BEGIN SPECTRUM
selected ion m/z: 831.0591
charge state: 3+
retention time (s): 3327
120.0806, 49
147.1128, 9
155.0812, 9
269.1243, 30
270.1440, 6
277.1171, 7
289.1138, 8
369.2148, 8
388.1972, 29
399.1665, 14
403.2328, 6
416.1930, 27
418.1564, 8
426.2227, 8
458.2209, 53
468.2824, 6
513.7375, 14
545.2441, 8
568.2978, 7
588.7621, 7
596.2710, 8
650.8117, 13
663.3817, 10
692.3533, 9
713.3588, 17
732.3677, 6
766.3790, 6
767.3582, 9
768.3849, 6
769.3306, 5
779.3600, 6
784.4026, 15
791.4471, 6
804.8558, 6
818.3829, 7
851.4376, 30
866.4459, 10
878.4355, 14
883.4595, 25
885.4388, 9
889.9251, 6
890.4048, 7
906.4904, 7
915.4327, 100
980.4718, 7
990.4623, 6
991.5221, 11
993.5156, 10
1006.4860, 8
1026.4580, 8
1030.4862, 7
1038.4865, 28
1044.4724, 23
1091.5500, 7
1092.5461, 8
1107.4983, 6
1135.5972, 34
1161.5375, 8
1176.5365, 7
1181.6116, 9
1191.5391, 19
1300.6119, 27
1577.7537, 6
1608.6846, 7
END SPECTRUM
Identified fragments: 120.0806 [F immonium], 147.1128 [y1], 155.0812 [b2], 269.1243 [b3], 277.1171 [int. EF], 289.1138 [int. SSN], 369.2148 [int. PSLA], 388.1972 [a4], 399.1665 [b4-NH3], 416.1930 [b4], 418.1564 [int. SSNE], 426.2227 [y8-CH4SO(2+)], 458.2209 [y8(2+)], 468.2824 [int. PSLAV], 513.7375 [y9-H2O(2+)], 596.2710 [y10(2+)], 713.3588 [b7], 766.3790 [b8-H2O], 767.3582 [b8-NH3], 784.4026 [b8], 804.8558 [y14(2+)], 818.3829 [y7], 851.4376 [y8-CH4SO], 866.4459 [b9-NH3], 883.4595 [b9], 915.4327 [y8], 980.4718 [y9-CH4SO], 1006.4860 [y19-CH4SO(2+)], 1026.4580 [y9-H2O], 1038.4865 [y19(2+)], 1044.4724 [y9], 1191.5391 [y10], 1300.6119 [b13], 1608.6846 [y14]
Suggested sequence: PGNFPSLAVSSNEFEPSNSHM[Oxidation]VK
Reliability: 98%
Close rivals: n/a
Molecular formula: C108H163N29O37S
Monoisotopic mass: 2490.1485 Da
Precursor mass error: +2.8 ppm
Matched intensity: 71%
Bond coverage: 11 of 22
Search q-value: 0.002
Protein's organism: Homo sapiens
Observed mass: 2490.155 Da

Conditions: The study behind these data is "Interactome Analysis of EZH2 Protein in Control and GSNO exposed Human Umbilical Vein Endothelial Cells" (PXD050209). Species of origin: Homo sapiens. Sample conditions: strain: HUVEC; material: endothelial cell lysate; extract: EZH2 immunoprecipitate. Peptides were produced with trypsin as the protease. The peptide ions were fragmented by HCD; the mass spectrometer was Orbitrap Exploris 240.